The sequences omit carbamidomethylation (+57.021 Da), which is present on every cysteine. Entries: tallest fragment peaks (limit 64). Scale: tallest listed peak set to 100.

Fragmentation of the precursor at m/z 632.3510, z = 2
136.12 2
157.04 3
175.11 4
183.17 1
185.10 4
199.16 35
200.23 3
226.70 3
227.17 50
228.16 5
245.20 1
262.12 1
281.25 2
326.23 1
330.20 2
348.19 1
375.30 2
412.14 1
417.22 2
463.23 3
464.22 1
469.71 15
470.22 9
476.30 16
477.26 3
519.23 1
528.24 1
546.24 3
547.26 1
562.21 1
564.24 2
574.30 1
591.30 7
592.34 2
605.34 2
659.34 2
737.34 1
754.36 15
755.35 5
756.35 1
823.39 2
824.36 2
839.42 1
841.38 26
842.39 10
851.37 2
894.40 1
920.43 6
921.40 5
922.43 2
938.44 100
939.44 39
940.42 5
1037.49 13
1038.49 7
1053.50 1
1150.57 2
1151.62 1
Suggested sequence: ILVPSYDTISR (confidence 99%)
PTMs: none
Calculated monoisotopic mass: 1262.6871 Da
Precursor mass error: +0.3 ppm
Matched intensity: 82%
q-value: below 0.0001
Protein's organism: Trichodesmium erythraeum
Precursor neutral mass: 1262.687 Da
Assigned peaks:
175.11  y1
262.12  y2
476.30  y4
591.30  y5
754.36  y6
841.38  y7
938.44  y8
469.71  y8++
1037.49  y9
1150.57  y10
227.17  b2
157.04  y1-H2O
823.39  y7-H2O
920.43  y8-H2O
199.16  a2
477.26  y4 iso1
592.34  y5 iso1
755.35  y6 iso1
842.39  y7 iso1
939.44  y8 iso1
1038.49  y9 iso1
1151.62  y10 iso1

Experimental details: Taxon: Trichodesmium erythraeum IMS101. Recorded for this sample: strain: IMS101. The protease used was trypsin. Analysis was carried out on Orbitrap Fusion. Fragment tolerance: 0.5 m/z.